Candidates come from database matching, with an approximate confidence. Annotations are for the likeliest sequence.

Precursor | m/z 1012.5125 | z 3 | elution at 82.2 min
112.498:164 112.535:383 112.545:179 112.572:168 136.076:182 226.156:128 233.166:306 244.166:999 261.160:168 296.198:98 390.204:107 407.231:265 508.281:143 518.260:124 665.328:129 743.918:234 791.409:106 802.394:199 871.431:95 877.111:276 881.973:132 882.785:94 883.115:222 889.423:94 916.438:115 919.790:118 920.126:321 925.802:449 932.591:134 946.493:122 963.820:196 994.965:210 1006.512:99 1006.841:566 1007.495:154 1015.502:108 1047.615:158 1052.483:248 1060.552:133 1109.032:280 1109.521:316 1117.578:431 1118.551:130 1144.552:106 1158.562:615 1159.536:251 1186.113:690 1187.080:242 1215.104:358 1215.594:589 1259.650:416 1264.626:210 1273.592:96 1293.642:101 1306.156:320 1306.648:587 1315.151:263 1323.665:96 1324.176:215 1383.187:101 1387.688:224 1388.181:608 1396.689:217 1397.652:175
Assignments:
244.17 y2+ +PK
407.23 y3+ +Y
508.28 y4+ +T
932.59 y8+
1047.62 y9+ +D
743.92 y13++
881.97 y15++ +FE
946.49 y16++ +E
1060.55 y18++ +VE
1117.58 y19++ +N
1186.11 y20++ +H
1259.65 y21++ +F
1323.67 y22++ +Q
882.79 y22+++
1388.18 y23++ +E
925.80 y23+++
261.16 b2+ +FI
390.20 b3+ +E
518.26 b4+ +Q
665.33 b5+ +F
802.39 b6+ +H
916.44 b7+ +N
1015.50 b8+ +V
1144.55 b9+ +E
1273.59 b10+ +E
994.97 b16++
1052.48 b17++ +D
1109.03 b18++ +L
1158.56 b19++ +V
1215.10 b20++ +I
1264.63 b21++ +V
1315.15 b22++ +T
1396.69 b23++ +Y
226.16 y2-H2O+
1306.16 b22-H2O++
1306.65 b22-NH3++
1387.69 b23-H2O++
233.17 a2+
1006.51 prec-H2O+++
1006.84 prec-NH3+++
136.08 imm Y
883.12 y22+++ isotope
1324.18 y22++ isotope
Candidates, best first:
1) FIEQFHNVEEFEARPDDLVIVTYPK, 0.99
Mods: none
Chemical formula: C141H207N33O42
Calculated monoisotopic mass: 3034.5076 Da
Observed mass: 3034.516 Da
Order not fixed by the main ion series: F1-I2, F11-E12, A13-D16, P24-K25

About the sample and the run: Digestion enzyme: trypsin. Fragment spectra were generated by HCD and measured on Orbitrap Fusion Lumos.